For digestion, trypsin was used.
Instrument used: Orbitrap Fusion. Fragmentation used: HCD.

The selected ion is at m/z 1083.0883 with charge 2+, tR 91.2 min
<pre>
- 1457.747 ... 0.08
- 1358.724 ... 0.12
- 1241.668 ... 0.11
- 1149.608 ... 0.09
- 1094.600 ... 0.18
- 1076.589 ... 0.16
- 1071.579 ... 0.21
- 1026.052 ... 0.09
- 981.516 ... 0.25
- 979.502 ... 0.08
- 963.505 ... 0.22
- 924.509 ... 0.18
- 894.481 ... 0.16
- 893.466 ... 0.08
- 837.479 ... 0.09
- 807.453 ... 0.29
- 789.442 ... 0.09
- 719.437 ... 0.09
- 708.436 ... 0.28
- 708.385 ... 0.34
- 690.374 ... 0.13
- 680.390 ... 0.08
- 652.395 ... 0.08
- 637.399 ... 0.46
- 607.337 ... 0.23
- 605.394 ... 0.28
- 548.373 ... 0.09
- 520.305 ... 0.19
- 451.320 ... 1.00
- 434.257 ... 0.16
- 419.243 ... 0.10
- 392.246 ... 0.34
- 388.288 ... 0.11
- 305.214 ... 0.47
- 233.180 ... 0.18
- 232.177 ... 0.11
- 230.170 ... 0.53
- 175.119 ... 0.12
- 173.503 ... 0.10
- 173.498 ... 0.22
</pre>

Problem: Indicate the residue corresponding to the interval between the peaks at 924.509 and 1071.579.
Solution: They sit 147.070 apart, and that matches phenylalanine (F) (residue mass 147.068).

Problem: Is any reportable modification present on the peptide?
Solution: Yes. On the peptide: a TMTpro tag on the N-terminus and a TMTpro tag on K14.

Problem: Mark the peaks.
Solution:
ion	m/z
y1+	451.320
cleaved tag	305.214
y2+	637.399
b1+	392.246
b4+	708.385
b5+	807.453
y3+	708.436
b7+	981.516
b3+	607.337
b7-H2O+	963.505
y6+	1071.579
b2+	520.305
y5+	924.509
b8+	1094.600
b8-H2O+	1076.589
b6+	894.481
b4-H2O+	690.374
y9+	1358.724
b9+	1241.668
b5-H2O+	789.442
y4+	837.479
a4+	680.390
b11+	1457.747

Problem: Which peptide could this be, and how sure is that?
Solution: [TMTpro]-SQSTVSSIFSEAWK[TMTpro]
Posterior probability: 99%

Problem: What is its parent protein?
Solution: Ras association (RalGDS/AF-6) and pleckstrin homology domains 1 (Raph1, A0A8I6A272), residues 622 to 635.

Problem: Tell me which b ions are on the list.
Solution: b1, b2, b3, b4, b5, b6, b7, b8, b9 and b11.

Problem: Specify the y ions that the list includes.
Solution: y1, y2, y3, y4, y5, y6 and y9.

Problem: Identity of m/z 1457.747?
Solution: m/z 1457.747 is labelled b11+, which refers to the first 11 residues (SQSTVSSIFSE), charge 1+.